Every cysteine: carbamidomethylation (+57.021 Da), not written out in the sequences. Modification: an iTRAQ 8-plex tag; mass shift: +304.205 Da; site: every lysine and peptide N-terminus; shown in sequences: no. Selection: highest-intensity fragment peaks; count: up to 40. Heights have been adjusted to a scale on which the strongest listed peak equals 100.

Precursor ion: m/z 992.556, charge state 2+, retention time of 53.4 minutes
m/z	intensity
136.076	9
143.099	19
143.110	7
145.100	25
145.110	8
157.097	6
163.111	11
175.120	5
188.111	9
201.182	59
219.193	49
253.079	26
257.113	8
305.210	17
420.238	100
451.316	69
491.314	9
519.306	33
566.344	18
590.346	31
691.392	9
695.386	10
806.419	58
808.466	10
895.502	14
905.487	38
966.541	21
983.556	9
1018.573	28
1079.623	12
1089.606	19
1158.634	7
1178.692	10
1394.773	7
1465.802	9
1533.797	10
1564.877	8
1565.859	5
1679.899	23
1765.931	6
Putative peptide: DVATDVIASLEDK [secure, 99%]
Modifications: only the fixed ones
Intensity explained: 67%
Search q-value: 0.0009
Taxon: Penaeus vannamei
Residues whose order the peaks leave open: none
Annotated peaks:
420.238 b1
451.316 y1
806.419 b5
905.487 b6
519.306 b2
590.346 b3
1018.573 b7
966.541 y6
1089.606 b8
566.344 y2
305.210 tag ion
895.502 y5
1079.623 y7
695.386 y3
1178.692 y8
1533.797 b12
808.466 y4
691.392 b4
983.556 precursor-18^2+
1465.802 y11
491.314 a2
1564.877 y12
1394.773 y10
1158.634 b9-18

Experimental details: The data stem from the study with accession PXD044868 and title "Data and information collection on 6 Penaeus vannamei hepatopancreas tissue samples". The sample was prepared from Penaeus vannamei. Sample conditions: material: hepatopancreas; treatment: white spot syndrome virus infection; time: 12 h post infection. enzyme=trypsin. Which instrument? Q Exactive HF.